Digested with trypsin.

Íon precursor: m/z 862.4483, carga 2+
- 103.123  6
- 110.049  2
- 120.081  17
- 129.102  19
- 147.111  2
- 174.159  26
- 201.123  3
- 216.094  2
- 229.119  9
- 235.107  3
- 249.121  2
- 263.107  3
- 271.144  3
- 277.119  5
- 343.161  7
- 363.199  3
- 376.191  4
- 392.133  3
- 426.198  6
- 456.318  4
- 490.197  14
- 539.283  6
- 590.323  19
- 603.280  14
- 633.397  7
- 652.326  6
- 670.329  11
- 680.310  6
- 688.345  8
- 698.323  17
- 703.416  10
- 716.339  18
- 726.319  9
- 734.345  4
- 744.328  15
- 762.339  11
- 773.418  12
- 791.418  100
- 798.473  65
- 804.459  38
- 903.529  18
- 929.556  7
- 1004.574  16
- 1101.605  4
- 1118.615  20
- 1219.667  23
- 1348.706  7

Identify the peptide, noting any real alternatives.
IDFETNTVTLGGLTSR
Match confidence: near certain

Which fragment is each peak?
- F immonium, 120.081
- a2, 201.123
- b2, 229.119
- y3, 363.199
- b3, 376.191
- y6, 590.323
- y7, 703.416
- y8, 804.459
- y9, 903.529
- y10, 1004.574
- y11-17, 1101.605
- y11, 1118.615
- y12, 1219.667
- y13, 1348.706

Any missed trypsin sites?
No missed sites.

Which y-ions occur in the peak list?
y3, y6, y7, y8, y9, y10, y11, y12 and y13.

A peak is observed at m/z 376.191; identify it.
The peak at m/z 376.191 is b3: the first 3 residues (IDF), charge 1+.

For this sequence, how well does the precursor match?
We calculate m/z 862.4467, so the error is +1.9 ppm.